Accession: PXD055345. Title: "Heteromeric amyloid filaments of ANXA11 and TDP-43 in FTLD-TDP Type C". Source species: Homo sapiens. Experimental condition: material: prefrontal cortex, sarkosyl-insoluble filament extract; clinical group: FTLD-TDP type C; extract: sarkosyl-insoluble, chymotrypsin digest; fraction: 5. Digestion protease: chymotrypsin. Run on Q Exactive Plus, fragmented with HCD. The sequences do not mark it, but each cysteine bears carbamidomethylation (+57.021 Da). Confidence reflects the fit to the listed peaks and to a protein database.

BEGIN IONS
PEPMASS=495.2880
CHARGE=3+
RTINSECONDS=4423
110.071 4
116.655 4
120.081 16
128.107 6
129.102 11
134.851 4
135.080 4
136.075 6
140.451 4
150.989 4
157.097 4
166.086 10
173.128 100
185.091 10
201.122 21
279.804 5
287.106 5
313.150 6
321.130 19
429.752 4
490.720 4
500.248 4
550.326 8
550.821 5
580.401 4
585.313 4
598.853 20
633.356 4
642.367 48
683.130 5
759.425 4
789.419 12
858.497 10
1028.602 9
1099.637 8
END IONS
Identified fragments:
  759.425 y6
  858.497 y7
  429.752 y7++
  1028.602 y9
  1099.637 y10
  550.326 y10++
  598.853 y11++
  642.367 y12++
  201.122 b2
  633.356 y12-H2O++
  173.128 a2
  157.097 SP-CO internal
  185.091 SP internal
  313.150 SPAG internal
Call: SISPAGIVKRDELV (0.90)
Monoisotopic mass: 1482.8406 Da; Mass error: +1.1 ppm; Explained intensity: 65%; Cleavages seen: 6 of 13; Source protein: Histone deacetylase 11 (HDAC11, Q96DB2); Position in protein: 272-285; Observed mass: 1482.842 Da; Specificity: one end was not made by the enzyme